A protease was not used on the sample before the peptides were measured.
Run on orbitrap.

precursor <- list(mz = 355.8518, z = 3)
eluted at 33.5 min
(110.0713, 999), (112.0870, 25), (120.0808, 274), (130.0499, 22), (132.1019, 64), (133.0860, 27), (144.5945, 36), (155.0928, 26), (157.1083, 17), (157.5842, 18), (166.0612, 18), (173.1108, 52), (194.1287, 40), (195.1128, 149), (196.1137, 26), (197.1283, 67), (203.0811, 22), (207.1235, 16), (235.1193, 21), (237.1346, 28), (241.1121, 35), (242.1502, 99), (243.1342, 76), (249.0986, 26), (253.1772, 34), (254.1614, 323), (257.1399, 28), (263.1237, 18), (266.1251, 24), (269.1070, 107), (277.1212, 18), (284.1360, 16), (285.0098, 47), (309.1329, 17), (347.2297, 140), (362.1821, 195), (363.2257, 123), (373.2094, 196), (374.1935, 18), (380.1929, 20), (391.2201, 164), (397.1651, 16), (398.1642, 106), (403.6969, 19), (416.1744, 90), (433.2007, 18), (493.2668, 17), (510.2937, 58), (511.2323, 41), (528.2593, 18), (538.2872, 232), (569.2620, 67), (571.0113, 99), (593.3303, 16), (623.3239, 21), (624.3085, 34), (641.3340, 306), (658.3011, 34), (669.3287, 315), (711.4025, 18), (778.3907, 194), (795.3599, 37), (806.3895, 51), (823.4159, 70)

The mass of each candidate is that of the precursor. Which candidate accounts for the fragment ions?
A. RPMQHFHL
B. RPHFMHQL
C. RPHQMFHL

RPHFMHQL, option B.

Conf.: high
Ion assignments: [(132.1019, "y_1"), (528.2593, "y_4"), (254.1614, "b_2"), (391.2201, "b_3"), (196.1137, "b_3^2+"), (538.2872, "b_4"), (669.3287, "b_5"), (806.3895, "b_6"), (403.6969, "b_6^2+"), (242.1502, "y_2-18"), (243.1342, "y_2-17"), (380.1929, "y_3-17"), (511.2323, "y_4-17"), (658.3011, "y_5-17"), (795.3599, "y_6-17"), (237.1346, "b_2-17"), (373.2094, "b_3-18"), (374.1935, "b_3-17"), (363.2257, "a_3"), (510.2937, "a_4"), (641.3340, "a_5"), (778.3907, "a_6"), (207.1235, "internal-PH-28"), (235.1193, "internal-PH"), (241.1121, "internal-MH-28"), (266.1251, "internal-HQ"), (269.1070, "internal-MH"), (397.1651, "internal-MHQ"), (416.1744, "internal-HFM"), (110.0713, "imm. H"), (112.0870, "imm. R-17"), (120.0808, "imm. F")]